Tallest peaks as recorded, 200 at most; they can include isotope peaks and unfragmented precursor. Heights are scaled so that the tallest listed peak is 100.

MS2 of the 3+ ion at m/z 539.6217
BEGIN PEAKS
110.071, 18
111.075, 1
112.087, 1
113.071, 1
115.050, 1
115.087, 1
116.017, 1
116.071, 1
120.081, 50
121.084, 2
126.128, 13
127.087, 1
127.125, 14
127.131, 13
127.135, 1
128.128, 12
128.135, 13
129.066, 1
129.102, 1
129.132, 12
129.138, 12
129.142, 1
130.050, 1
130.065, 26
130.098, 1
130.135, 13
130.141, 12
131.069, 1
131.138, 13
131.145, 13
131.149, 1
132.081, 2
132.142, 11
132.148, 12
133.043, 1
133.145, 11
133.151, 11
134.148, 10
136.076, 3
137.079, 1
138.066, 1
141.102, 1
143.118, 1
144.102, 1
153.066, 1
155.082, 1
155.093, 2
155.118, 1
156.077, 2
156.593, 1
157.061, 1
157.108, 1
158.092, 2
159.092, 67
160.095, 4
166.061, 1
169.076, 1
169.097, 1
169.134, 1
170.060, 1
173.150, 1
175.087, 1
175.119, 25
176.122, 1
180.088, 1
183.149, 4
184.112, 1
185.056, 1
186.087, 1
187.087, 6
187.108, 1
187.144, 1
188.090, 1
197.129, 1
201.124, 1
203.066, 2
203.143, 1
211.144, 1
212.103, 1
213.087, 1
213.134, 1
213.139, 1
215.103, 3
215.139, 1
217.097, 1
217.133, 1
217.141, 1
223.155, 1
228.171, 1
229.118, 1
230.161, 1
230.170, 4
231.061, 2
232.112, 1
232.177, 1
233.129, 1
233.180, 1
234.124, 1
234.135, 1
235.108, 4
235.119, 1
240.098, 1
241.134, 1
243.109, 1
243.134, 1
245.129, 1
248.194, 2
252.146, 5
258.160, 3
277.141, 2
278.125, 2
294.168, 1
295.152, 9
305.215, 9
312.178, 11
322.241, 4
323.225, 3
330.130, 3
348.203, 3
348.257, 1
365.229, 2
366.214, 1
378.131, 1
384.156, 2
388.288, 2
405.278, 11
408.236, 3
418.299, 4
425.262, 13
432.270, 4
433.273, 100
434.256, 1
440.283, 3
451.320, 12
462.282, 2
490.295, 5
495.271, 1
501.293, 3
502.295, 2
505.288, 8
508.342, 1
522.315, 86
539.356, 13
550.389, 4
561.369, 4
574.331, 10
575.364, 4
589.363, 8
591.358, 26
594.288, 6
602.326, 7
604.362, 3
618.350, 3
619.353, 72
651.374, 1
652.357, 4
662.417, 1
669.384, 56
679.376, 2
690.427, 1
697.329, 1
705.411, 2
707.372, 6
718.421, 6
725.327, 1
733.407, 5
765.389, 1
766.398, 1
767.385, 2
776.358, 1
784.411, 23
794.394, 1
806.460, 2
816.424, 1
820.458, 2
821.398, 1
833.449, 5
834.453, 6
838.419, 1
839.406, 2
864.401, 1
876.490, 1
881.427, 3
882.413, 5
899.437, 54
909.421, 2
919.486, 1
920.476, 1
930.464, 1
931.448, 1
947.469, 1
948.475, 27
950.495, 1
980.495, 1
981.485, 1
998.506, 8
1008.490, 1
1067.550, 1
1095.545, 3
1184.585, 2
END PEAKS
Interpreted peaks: 175.119 = y1 +R, 312.178 = y2 +H, 156.593 = y2²⁺, 425.262 = y3 +L, 213.134 = y3²⁺, 522.315 = y4 +P, 669.384 = y5 +F, 784.411 = y6 +D, 899.437 = y7 +D, 998.506 = y8 +V, 1184.585 = y9 +W, 433.273 = b1 +(+304.21)-Q, 619.353 = b2 +W, 718.421 = b3 +V, 833.449 = b4 +D, 948.475 = b5 +D, 1095.545 = b6 +F, 157.108 = y1-H2O, 158.092 = y1-NH3, 294.168 = y2-H2O, 295.152 = y2-NH3, 408.236 = y3-NH3, 505.288 = y4-NH3, 652.357 = y5-NH3, 766.398 = y6-H2O, 767.385 = y6-NH3, 881.427 = y7-H2O, 882.413 = y7-NH3, 980.495 = y8-H2O, 981.485 = y8-NH3, 602.326 = b2-NH3, 816.424 = b4-NH3, 930.464 = b5-H2O, 931.448 = b5-NH3, 405.278 = a1, 591.358 = a2, 690.427 = a3, 920.476 = a5, 1067.550 = a6, 183.149 = internal PL-CO, 187.108 = internal VD-CO, 203.066 = internal DD-CO, 211.144 = internal PL, 215.103 = internal VD, 217.133 = internal FP-CO, 231.061 = internal DD, 245.129 = internal FP, 330.130 = internal VDD, 348.203 = internal PLH, 378.131 = internal DDF, 495.271 = internal FPLH, 110.071 = imm(H), 112.087 = imm(R-NH3), 120.081 = imm(F), 159.092 = imm(W), 305.215 = whole tag, 126.128 = reporter ion, 127.125 = reporter ion, 127.131 = reporter ion, 127.135 = reporter ion, 128.128 = reporter ion, 128.135 = reporter ion, 129.132 = reporter ion, 129.138 = reporter ion, 129.142 = reporter ion, 130.135 = reporter ion, 130.141 = reporter ion, 131.138 = reporter ion, 131.145 = reporter ion, 131.149 = reporter ion, 132.142 = reporter ion, 132.148 = reporter ion, 133.145 = reporter ion, 133.151 = reporter ion, 134.148 = reporter ion, 111.075 = imm(H) isotope, 121.084 = imm(F) isotope, 160.095 = imm(W) isotope, 176.122 = y1 isotope
Top hit: (+304.21)-QWVDDFPLHR
Est. probability: 0.99
Elemental formula: C69[13C]7H110N18[15N]2O19; Backbone bonds with an ion: 9 of 9; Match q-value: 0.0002; Organism: Rattus norvegicus; Observed mass: 1615.843 Da

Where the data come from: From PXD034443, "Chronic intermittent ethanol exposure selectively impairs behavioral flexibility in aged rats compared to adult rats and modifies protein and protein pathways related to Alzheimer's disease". Biological source: Rattus norvegicus. The sample was digested using trypsin. Instrument of acquisition: Q Exactive HF.